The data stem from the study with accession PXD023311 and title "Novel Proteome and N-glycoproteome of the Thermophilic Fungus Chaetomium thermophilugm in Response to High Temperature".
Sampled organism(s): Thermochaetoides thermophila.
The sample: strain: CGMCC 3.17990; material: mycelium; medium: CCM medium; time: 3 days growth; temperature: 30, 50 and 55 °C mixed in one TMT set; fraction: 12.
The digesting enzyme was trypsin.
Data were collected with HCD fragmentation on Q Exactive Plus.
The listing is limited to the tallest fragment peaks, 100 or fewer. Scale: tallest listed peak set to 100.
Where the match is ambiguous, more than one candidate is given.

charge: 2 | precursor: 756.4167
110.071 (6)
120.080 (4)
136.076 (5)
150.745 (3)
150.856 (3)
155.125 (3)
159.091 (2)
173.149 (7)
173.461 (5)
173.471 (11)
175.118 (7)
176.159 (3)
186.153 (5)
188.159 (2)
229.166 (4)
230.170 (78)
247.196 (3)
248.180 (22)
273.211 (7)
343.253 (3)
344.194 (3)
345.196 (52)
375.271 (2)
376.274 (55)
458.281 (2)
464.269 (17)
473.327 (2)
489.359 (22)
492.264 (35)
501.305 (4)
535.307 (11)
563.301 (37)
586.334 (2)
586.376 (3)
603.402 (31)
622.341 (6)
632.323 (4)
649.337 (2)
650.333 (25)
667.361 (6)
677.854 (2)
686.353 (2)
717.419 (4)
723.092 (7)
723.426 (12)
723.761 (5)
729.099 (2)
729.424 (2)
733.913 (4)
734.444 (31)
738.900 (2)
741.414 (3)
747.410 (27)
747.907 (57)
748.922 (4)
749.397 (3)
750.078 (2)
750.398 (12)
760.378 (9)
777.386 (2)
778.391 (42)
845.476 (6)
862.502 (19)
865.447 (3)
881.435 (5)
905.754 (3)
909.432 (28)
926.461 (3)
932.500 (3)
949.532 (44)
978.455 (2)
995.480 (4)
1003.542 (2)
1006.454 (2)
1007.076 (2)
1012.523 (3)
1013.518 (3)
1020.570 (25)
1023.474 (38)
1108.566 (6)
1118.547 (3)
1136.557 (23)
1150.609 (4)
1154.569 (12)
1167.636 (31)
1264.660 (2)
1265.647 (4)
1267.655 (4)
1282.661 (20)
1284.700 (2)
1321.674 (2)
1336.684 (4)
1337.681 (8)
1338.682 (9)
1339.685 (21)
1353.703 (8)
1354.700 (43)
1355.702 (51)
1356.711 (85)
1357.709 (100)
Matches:
1. [TMT6plex]-DFASQMNLK[TMT6plex] | 0.99
Modifications: a TMT 6/10/11-plex tag on the N-terminus and a TMT 6/10/11-plex tag on K9 | Calculated mass: 1510.8219 Da | Explained intensity: 58% | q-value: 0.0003 | From protein: Eukaryotic translation initiation factor 3 subunit D (CTHT_0003590, G0RZN4) | Residues: 504-512 | Protein's organism: Chaetomium thermophilum | Order not shown by the fragments: none
Annotated peaks: 120.08 = F immonium, 230.17 = intact tag, 345.20 = b1, 376.27 = y1, 464.27 = a2, 489.36 = y2, 492.26 = b2, 535.31 = a3, 563.30 = b3, 586.38 = y3-NH3, 603.40 = y3, 622.34 = a4, 632.32 = b4-H2O, 650.33 = b4, 717.42 = y4-NH3, 734.44 = y4, 747.41 = precursor-H2O++, 747.91 = precursor-NH3++, 750.40 = a5, 760.38 = b5-H2O, 778.39 = b5, 845.48 = y5-NH3, 862.50 = y5, 881.44 = a6, 909.43 = b6, 932.50 = y6-NH3, 949.53 = y6, 995.48 = a7, 1003.54 = y7-NH3, 1006.45 = b7-NH3, 1020.57 = y7, 1023.47 = b7, 1108.57 = a8, 1118.55 = b8-H2O, 1136.56 = b8, 1150.61 = y8-NH3, 1167.64 = y8